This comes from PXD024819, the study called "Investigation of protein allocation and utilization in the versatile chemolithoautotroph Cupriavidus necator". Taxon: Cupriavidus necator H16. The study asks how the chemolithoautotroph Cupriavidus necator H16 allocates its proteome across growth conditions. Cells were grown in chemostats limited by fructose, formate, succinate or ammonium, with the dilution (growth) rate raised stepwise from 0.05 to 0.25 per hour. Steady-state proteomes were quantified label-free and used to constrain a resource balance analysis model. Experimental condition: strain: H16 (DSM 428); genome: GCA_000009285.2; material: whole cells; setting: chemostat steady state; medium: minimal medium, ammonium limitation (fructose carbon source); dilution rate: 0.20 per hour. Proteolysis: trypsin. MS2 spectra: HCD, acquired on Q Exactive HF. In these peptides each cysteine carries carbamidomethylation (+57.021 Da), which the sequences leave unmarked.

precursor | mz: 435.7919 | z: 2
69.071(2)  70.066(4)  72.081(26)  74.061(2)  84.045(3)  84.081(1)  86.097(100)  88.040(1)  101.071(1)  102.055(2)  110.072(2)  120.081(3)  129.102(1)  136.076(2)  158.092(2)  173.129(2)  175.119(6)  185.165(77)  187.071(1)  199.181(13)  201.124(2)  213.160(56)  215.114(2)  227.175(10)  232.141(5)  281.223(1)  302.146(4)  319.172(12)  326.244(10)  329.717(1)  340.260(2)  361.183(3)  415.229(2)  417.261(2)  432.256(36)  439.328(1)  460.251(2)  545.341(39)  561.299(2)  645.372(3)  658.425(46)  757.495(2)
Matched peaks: 175.119 = y1 +R | 232.141 = y2 +G | 319.172 = y3 +S | 432.256 = y4 +I | 545.341 = y5 +L | 658.425 = y6 +I | 329.717 = y6^2 | 757.495 = y7 +V | 213.160 = b2 +IV | 326.244 = b3 +I | 439.328 = b4 +L | 158.092 = y1-17 | 215.114 = y2-17 | 302.146 = y3-17 | 415.229 = y4-17 | 185.165 = a2 | 173.129 = internal-IS-28 | 199.181 = internal-IL-28 | 201.124 = internal-IS | 227.175 = internal-IL | 340.260 = internal-ILI | 72.081 = imm(V) | 86.097 = imm(L/I)
Proposed peptides:
* IVILISGR, probability 99%
Modified residues: none; Calculated mass: 869.5698 Da; Cleavages seen: 7 of 7; Organism: Cupriavidus necator
Another precursor seems to contribute: RLFLDVTVEGR (3+, m/z 435.58): 361.183 = y3 | 417.261 = b3 | 460.251 = y4 | 561.299 = y5 | 645.372 = b5